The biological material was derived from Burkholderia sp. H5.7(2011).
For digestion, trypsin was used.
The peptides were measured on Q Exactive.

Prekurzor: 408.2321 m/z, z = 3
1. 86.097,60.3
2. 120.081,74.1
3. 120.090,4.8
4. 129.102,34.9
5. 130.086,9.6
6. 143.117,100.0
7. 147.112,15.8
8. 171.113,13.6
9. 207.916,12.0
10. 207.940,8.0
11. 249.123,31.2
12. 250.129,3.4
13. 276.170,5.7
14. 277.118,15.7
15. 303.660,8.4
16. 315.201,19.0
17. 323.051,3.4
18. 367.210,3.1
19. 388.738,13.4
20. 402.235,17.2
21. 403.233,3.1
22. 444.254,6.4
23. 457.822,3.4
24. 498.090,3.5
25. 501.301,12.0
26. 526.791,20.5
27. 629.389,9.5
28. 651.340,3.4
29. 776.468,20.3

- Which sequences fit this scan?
  GLFEFKVSPAK
Confidence: confident, 99%

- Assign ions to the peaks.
  immonium L/I: 86.10
immonium F: 120.08
y1-H2O: 129.10
y1-NH3: 130.09
a2: 143.12
y1: 147.11
b2: 171.11
int. FE-CO: 249.12
int. FK: 276.17
int. FE: 277.12
y3: 315.20
y7++: 388.74
y4: 402.24
y8-H2O++: 444.25
y5: 501.30
y9++: 526.79
y6: 629.39
y7: 776.47

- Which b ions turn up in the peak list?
  b2.

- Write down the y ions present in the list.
  y1, y3, y4, y5, y6, y7 and y9.